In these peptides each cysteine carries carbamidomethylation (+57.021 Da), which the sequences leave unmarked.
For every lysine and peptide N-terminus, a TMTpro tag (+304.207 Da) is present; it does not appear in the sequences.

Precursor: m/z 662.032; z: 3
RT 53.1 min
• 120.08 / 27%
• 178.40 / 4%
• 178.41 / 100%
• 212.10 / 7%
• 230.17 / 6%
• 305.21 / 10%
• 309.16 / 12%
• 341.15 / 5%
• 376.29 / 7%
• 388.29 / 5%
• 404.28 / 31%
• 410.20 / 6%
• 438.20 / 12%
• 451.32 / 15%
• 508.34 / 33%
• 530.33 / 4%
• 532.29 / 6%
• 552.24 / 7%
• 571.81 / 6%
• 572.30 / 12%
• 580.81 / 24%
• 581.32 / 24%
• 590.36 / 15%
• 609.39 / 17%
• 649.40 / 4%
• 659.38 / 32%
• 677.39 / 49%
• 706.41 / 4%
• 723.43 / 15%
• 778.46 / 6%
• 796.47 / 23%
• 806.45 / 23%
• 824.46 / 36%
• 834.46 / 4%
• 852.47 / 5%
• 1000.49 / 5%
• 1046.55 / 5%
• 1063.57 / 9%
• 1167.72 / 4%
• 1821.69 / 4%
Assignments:
- y1 +K, 451.32
- y2 +G, 508.34
- y3 +T, 609.39
- y4 +N, 723.43
- y5 +E, 852.47
- y7 +PN, 1063.57
- y7(2+), 532.29
- y8(2+) +P, 580.81
- b1 +V, 404.28
- b2 +W, 590.36
- b3 +S, 677.39
- b4 +F, 824.46
- y4-NH3, 706.41
- y5-H2O, 834.46
- y7-NH3, 1046.55
- y8-H2O(2+), 571.81
- y8-NH3(2+), 572.30
- b3-H2O, 659.38
- b4-H2O, 806.45
- a1, 376.29
- a3, 649.40
- a4, 796.47
- int. PN, 212.10
- int. PPN, 309.16
- int. PNE, 341.15
- int. PPNE, 438.20
- int. PPNEN, 552.24
- immonium F, 120.08
- tag ion, 305.21
- y8(2+) iso1, 581.32
Rank 1: VWSFPPNENTGK
Est. probability: 99%
Formula: C79[13C]14H140N18[15N]4O25 | Calculated monoisotopic mass: 1983.0711 Da | Intensity explained: 77% | Bonds covered: 10 of 11 | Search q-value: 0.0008 | Protein match: Anaphase-promoting complex subunit 4 (ANAPC4, Q9UJX5) | Protein positions: 55-66 | Species: Homo sapiens

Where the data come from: The sample material stems from Homo sapiens. Proteins were proteolysed with trypsin. Fragment spectra were generated by HCD and measured on Orbitrap Fusion Lumos.